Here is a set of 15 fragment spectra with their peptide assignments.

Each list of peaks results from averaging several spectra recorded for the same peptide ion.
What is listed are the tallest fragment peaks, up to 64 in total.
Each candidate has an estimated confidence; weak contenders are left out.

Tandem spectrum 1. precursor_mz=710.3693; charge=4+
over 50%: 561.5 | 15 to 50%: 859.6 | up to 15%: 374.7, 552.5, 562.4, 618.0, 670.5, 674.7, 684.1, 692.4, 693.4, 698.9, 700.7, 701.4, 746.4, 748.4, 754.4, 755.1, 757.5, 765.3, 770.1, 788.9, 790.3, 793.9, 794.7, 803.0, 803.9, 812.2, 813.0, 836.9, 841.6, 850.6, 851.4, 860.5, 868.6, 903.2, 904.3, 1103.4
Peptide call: DGSASGTTLLEALDC(cam)ILPPTRPTDKPL [almost certain, 99%]
Ions assigned: y10^2 = 561.5, y11^2 = 618.0, y12^2 = 674.7, y13^2 = 754.4, b16-H2O^2 = 793.9, b16^2 or y14-H2O^2 = 803.0, y14^2 = 812.2, b17-H2O^2 = 850.6, b17^2 or y15-H2O^2 = 859.6

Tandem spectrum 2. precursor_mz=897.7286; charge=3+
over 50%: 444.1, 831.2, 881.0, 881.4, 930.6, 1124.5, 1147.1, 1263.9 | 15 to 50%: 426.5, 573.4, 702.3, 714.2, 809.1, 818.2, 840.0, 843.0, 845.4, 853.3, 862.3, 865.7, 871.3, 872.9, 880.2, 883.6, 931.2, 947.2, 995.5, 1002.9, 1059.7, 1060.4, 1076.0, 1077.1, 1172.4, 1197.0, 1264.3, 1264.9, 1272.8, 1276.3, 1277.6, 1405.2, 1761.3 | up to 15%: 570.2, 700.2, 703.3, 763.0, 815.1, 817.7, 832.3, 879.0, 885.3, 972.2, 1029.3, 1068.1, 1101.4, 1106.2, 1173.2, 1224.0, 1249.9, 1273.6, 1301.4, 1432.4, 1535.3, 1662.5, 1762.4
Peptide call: AEVEEEMEEAEEEQVVEEEPTVK [almost certain, 99%]
Ions assigned: y4 = 444.1, y5 = 573.4, y6 = 702.3, b7 = 818.2, y7 = 831.2, y7 iso1 = 832.3, y15^2 = 872.9, b15^2 = 881.4, b16^2 = 931.2, b8 = 947.2, b17^2 = 995.5, y17^2 = 1002.9, y9 = 1029.3, b18^2 = 1059.7, b19^2 = 1124.5, b10 = 1147.1, b22-H2O^2 = 1263.9, b22^2 = 1272.8, b11 = 1276.3, y22-H2O^2 = 1301.4, b12 = 1405.2, b14 = 1662.5

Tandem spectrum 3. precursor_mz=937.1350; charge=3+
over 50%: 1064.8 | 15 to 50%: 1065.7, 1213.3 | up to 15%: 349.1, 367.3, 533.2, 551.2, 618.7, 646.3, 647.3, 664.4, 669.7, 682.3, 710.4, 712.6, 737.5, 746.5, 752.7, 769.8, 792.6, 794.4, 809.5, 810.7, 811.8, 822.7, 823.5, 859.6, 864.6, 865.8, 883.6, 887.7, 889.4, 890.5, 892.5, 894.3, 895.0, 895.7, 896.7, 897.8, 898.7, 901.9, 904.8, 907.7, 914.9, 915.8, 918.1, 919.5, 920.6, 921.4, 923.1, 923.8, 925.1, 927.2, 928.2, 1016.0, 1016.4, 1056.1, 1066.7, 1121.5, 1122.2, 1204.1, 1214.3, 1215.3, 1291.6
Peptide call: EPSAPSIPPPAYQSSPAGGHATAPTPAPR [highly likely, 90%]
Ions assigned: b4-H2O = 367.3, b7-H2O = 664.4, b7 = 682.3, y25^3 = 809.5, y18^2 = 883.6, y28^3 = 894.3, b19^2 = 896.7, y22^2 = 1064.8, y25^2 = 1213.3

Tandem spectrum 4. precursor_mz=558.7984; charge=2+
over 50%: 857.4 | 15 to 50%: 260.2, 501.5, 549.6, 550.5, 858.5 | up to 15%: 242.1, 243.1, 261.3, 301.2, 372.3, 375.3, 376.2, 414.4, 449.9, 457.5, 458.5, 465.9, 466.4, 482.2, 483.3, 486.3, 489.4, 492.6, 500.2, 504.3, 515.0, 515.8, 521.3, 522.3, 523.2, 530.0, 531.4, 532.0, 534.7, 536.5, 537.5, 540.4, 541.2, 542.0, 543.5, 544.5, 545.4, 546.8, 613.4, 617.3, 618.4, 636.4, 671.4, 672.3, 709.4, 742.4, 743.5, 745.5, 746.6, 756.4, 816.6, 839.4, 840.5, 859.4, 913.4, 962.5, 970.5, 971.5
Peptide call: DANAKLEDLK [almost certain, 99%]
Ions assigned: y2 = 260.2, b3 = 301.2, y3 = 375.3, y8^2 = 465.9, b5-H2O = 482.2, y4-H2O = 486.3, b5 = 500.2, y9^2 = 501.5, y4 = 504.3, parent-H2O^2 = 549.6, b6 = 613.4, y5 = 617.3, y5 iso1 = 618.4, b7 = 742.4, b7 iso1 = 743.5, y6 = 745.5, y6 iso1 = 746.6, y7 = 816.6, b8-H2O = 839.4, b8-NH3 = 840.5, b8 = 857.4, b8 iso1 = 858.5, b9 = 970.5, b9 iso1 = 971.5

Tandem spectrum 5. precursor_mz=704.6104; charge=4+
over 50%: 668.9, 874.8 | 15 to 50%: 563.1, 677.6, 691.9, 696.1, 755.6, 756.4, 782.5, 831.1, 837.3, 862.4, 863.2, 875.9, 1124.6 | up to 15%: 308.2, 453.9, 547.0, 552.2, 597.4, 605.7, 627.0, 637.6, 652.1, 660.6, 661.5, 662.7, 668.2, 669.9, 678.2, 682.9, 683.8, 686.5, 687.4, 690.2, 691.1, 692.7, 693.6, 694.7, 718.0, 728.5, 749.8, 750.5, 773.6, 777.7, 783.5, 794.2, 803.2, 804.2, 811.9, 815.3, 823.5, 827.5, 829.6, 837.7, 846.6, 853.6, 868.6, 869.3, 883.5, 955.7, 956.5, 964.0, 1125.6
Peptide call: GHIEDC(cam)GHWTQIEKPAEVNQILIK [almost certain, 99%]
Ions assigned: b3 = 308.2, b8^2 = 453.9, b5 = 552.2, y10^2 = 563.1, y11^2 = 627.0, b11^2 = 661.5, y12^2 = 691.9, b12^2 = 718.0, y6 = 728.5, y19^3 = 755.6, b20^3 = 777.7, b13^2 = 782.5, y14^2 = 811.9, y7 = 827.5, b14^2 = 846.6, y15^2 = 862.4, y22^3 = 874.8, y16^2 = 955.7, y10 = 1124.6, y10 iso1 = 1125.6

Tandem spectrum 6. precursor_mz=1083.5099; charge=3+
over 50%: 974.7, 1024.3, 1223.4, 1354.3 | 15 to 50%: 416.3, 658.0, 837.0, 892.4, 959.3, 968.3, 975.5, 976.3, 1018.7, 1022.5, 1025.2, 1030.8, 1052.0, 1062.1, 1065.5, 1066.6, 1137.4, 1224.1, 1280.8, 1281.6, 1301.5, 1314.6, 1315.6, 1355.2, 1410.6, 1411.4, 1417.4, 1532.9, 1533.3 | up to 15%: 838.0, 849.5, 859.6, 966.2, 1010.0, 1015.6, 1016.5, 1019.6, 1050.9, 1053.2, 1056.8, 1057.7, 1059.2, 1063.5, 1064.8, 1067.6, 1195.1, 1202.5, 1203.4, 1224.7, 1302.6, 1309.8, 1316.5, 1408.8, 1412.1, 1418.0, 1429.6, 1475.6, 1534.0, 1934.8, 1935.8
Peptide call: ALDELM(ox)DGDIIVFQKDDPENDNSELPTAK [almost certain, 99%]
Ions assigned: y4 = 416.3, y15^2 = 837.0, y8 = 859.6, b17^2 = 968.3, y17^2 = 974.7, y18^2 = 1024.3, y20^2 = 1137.4, b11 = 1202.5, b11 iso1 = 1203.4, y22^2 = 1223.4, y23^2 = 1280.8, b12 = 1301.5, b12 iso1 = 1302.6, y12 = 1314.6, y12 iso1 = 1315.6, y24^2 = 1354.3, y25^2 = 1410.6, b25^2 = 1417.4, y13 = 1429.6, y26^2 = 1475.6, y27^2 = 1532.9, b17 = 1934.8, b17 iso1 = 1935.8

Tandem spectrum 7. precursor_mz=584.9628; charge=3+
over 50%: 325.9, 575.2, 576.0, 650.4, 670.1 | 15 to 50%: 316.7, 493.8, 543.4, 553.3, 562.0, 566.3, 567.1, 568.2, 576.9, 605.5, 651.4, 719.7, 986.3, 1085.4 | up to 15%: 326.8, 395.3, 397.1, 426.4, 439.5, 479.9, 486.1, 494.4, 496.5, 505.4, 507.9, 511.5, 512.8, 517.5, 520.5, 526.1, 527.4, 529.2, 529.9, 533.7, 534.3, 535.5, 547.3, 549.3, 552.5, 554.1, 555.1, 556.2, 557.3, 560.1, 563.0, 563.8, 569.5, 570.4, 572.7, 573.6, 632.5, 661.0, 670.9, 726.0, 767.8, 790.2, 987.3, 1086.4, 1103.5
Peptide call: EWVESMGGKVPPATHK [almost certain, 99%]
Ions assigned: y6^2 = 325.9, b3-H2O = 397.1, y8^2 = 439.5, b9-H2O^2 = 493.8, y10^2 = 496.5, b10-H2O^2 = 543.4, b10^2 = 552.5, y5 = 553.3, y11^2 = 562.0, y12^2 = 605.5, y6 = 650.4, y6 iso1 = 651.4, y13-H2O^2 = 661.0, y13^2 = 670.1, y14^2 = 719.7, b10 = 1103.5

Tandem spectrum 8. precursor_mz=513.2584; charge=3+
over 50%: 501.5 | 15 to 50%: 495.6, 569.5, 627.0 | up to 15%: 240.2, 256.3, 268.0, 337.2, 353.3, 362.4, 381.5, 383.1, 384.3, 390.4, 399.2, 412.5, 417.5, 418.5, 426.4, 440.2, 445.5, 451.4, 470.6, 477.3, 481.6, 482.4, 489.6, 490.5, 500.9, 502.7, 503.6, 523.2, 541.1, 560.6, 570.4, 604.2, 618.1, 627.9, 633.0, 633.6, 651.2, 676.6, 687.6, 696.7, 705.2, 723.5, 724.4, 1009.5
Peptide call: EGVDGTQKPDVQHK [almost certain, 99%]
Ions assigned: y4^2 = 256.3, y6^2 = 362.4, y3 = 412.5, y7^2 = 426.4, y13^3 = 470.6, y8-H2O^2 = 481.6, y9^2 = 541.1, y10-H2O^2 = 560.6, y10^2 = 569.5, y11-H2O^2 = 618.1, y11^2 = 627.0, y6 = 723.5, y6 iso1 = 724.4

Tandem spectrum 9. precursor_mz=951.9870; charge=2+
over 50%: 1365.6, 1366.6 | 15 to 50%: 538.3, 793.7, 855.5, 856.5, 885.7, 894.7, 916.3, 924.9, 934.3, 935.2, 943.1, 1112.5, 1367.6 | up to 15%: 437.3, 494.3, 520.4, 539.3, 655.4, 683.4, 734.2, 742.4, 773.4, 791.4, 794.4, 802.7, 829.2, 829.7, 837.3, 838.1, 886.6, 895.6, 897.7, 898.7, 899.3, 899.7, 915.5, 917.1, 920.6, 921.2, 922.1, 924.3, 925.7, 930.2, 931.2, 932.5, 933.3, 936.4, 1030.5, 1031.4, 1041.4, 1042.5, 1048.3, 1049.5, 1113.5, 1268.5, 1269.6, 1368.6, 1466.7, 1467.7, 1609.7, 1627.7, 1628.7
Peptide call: DIAHTPGVAADLSHIETR [almost certain, 99%]
Ions assigned: b4 = 437.3, b5 = 538.3, b5 iso1 = 539.3, y5 = 655.4, y13^2 = 683.4, y6 = 742.4, b8-H2O = 773.4, b8 = 791.4, y15^2 = 802.7, y7-H2O = 837.3, y16^2 = 838.1, y7 = 855.5, y7 iso1 = 856.5, y17^2 = 894.7, b10-H2O = 915.5, b10 = 933.3, parent-H2O^2 = 943.1, b11-H2O = 1030.5, b11-H2O iso1 = 1031.4, y9 = 1041.4, y9 iso1 = 1042.5, b11 = 1048.3, b11 iso1 = 1049.5, y10 = 1112.5, y10 iso1 = 1113.5, y12 = 1268.5, y12 iso1 = 1269.6, y13 = 1365.6, y13 iso1 = 1366.6, y14 = 1466.7, y14 iso1 = 1467.7, b16-H2O = 1609.7, b16 = 1627.7, b16 iso1 = 1628.7

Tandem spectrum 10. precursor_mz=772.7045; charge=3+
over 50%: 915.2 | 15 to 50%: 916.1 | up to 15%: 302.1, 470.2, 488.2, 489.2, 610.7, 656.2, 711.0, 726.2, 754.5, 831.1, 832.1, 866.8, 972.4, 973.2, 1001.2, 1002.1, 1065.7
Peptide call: ADEGDPAPITDAEFRPSSEIAK [highly likely, 90%]
Ions assigned: b5-H2O = 470.2, b5 = 488.2, b5 iso1 = 489.2, y17^3 = 610.7, b7 = 656.2, y20^3 = 711.0, y13^2 = 726.2, y15^2 = 831.1, y16^2 = 866.8, y17^2 = 915.2, y18^2 = 972.4, y19^2 = 1001.2, y20^2 = 1065.7

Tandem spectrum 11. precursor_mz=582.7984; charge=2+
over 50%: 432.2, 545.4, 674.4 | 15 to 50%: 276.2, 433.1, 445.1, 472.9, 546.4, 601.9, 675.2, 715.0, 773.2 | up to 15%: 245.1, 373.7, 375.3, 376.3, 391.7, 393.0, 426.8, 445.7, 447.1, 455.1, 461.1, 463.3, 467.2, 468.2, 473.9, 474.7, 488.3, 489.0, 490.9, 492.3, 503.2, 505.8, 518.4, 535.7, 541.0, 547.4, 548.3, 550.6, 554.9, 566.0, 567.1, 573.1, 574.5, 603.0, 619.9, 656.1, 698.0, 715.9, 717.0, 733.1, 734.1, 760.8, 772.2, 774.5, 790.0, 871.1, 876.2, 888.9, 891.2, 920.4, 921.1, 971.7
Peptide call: EDFVELGVTR [almost certain, 99%]
Ions assigned: b2 = 245.1, y2 = 276.2, y3 = 375.3, y3 iso1 = 376.3, y4 = 432.2, y4 iso1 = 433.1, b4 = 490.9, y5 = 545.4, y5 iso1 = 546.4, y6 = 674.4, b6 = 733.1, b6 iso1 = 734.1, b7-H2O = 772.2, y7 = 773.2, y8 = 920.4

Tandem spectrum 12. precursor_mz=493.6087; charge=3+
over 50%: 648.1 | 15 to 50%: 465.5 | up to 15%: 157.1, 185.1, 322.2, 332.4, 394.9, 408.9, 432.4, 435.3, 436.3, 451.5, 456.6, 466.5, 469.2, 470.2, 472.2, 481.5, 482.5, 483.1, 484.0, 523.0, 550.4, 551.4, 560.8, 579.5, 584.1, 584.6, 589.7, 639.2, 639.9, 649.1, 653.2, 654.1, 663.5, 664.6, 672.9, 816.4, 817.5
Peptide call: ALQRPSYLDLFR [almost certain, 99%]
Ions assigned: b2 = 185.1, y2 = 322.2, b7^2 = 408.9, y3 = 435.3, y3 iso1 = 436.3, b8^2 = 465.5, b9^2 = 523.0, y4 = 550.4, y4 iso1 = 551.4, b10^2 = 579.5, y9^2 = 584.1, y10^2 = 648.1, y5 = 663.5, y5 iso1 = 664.6, b7 = 816.4, b7 iso1 = 817.5

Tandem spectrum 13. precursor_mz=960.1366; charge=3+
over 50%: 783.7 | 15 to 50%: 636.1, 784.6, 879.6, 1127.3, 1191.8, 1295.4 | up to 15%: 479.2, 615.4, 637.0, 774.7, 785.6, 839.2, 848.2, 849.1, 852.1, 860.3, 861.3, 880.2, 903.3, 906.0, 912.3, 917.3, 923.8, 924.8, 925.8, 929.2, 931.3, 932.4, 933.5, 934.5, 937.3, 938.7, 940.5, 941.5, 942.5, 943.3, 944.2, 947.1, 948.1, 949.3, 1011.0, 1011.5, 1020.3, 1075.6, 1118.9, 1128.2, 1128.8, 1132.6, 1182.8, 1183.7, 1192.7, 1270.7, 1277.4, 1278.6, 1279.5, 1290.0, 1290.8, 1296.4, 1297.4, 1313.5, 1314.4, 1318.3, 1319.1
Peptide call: ENGPVESQQSQEPPTPELSTKPLEEK [highly likely, 90%]
Ions assigned: b5-H2O = 479.2, y5 = 615.4, y11^2 = 636.1, y14^2 = 783.7, y15-H2O^2 = 839.2, y23^3 = 860.3, y24^3 = 879.6, y20^2 = 1127.3, b21^2 = 1132.6, y21^2 = 1191.8, y11 = 1270.7, b12-H2O = 1295.4, b12-H2O iso1 = 1296.4, b12 = 1313.5, b12 iso1 = 1314.4, y24^2 = 1318.3

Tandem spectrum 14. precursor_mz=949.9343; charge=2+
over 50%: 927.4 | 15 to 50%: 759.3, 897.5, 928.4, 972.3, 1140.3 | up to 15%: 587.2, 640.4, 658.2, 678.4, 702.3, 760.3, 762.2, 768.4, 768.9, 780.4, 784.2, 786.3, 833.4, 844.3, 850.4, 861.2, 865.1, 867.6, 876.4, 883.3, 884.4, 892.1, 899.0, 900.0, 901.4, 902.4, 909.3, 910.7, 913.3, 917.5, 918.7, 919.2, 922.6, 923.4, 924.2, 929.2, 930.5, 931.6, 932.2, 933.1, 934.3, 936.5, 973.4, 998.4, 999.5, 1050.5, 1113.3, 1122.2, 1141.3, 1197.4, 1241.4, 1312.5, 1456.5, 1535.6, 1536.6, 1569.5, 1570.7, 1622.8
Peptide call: EAELGSAQDAPAGPQLSEE [almost certain, 99%]
Ions assigned: b7 = 658.2, y6 = 702.3, y7 = 759.3, y7 iso1 = 760.3, b8 = 786.3, b9-H2O = 883.3, b9-H2O iso1 = 884.4, b9 = 901.4, b9 iso1 = 902.4, y9-H2O = 909.3, y9 = 927.4, y9 iso1 = 928.4, b10 = 972.3, b10 iso1 = 973.4, y10 = 998.4, y10 iso1 = 999.5, y11 = 1113.3, b12 = 1140.3, b12 iso1 = 1141.3, b13 = 1197.4, y12 = 1241.4, y13 = 1312.5, y15 = 1456.5, b16 = 1535.6, b16 iso1 = 1536.6, y16 = 1569.5, y16 iso1 = 1570.7, b17 = 1622.8

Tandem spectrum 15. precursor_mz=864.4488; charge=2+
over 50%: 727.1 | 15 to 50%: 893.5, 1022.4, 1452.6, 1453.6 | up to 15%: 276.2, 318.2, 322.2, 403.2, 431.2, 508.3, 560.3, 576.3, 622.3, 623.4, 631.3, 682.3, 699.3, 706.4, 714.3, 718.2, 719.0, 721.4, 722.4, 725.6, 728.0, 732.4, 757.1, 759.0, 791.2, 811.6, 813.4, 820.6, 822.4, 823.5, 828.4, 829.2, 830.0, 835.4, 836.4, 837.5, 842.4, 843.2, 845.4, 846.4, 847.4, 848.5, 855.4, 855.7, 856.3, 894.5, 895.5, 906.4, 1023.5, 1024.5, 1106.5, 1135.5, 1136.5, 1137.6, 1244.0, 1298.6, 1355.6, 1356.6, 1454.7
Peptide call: FKPGYLEATVNWFR [almost certain, 99%]
Ions assigned: b2 = 276.2, y2 = 322.2, y3 = 508.3, b5-NH3 = 576.3, y4 = 622.3, y4 iso1 = 623.4, b6 = 706.4, y5 = 721.4, y5 iso1 = 722.4, y12^2 = 727.1, y6 = 822.4, y6 iso1 = 823.5, b7 = 835.4, b7 iso1 = 836.4, y7 = 893.5, y7 iso1 = 894.5, b8 = 906.4, y8 = 1022.4, y8 iso1 = 1023.5, b10 = 1106.5, y9 = 1135.5, y9 iso1 = 1136.5, y10 = 1298.6, y11 = 1355.6, y11 iso1 = 1356.6, y12 = 1452.6, y12 iso1 = 1453.6

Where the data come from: In terms of species, the sample is from Rattus norvegicus. Tandem mass spectra were obtained by CID. Low-resolution MS/MS; allow 0.5 m/z on fragment masses.